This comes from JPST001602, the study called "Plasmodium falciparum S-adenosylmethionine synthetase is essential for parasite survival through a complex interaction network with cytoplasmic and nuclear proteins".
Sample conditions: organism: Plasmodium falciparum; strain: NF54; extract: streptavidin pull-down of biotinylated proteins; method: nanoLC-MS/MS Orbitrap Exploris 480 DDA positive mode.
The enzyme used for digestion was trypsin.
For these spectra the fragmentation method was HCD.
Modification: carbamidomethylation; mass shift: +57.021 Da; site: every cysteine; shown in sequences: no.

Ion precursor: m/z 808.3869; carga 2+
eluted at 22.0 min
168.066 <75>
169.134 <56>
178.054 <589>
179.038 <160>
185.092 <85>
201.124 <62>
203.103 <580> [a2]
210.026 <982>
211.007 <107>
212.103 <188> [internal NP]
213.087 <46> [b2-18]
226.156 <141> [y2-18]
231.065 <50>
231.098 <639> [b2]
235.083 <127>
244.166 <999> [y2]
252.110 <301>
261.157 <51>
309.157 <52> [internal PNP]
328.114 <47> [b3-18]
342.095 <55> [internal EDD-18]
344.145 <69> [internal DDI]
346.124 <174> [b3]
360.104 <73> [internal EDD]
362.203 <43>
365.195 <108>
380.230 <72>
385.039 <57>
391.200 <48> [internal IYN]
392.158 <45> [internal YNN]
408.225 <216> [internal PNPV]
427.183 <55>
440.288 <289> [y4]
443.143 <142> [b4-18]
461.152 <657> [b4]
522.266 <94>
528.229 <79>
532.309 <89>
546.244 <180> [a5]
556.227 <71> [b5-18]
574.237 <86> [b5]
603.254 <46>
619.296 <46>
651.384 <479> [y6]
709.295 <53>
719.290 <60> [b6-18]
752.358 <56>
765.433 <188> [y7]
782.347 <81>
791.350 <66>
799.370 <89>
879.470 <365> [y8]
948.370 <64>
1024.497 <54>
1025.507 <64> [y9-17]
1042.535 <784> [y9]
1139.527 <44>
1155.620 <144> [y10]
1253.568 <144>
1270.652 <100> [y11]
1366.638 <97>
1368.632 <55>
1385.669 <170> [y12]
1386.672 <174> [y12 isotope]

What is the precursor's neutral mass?
1614.759 Da, from (m/z − 1.00728) × 2.

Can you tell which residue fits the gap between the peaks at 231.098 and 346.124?
The spacing of 115.026 matches aspartate (D), whose residue mass is 115.027.

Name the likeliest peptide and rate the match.
TEDDIYNNPNPVPK
Probability correct: 0.99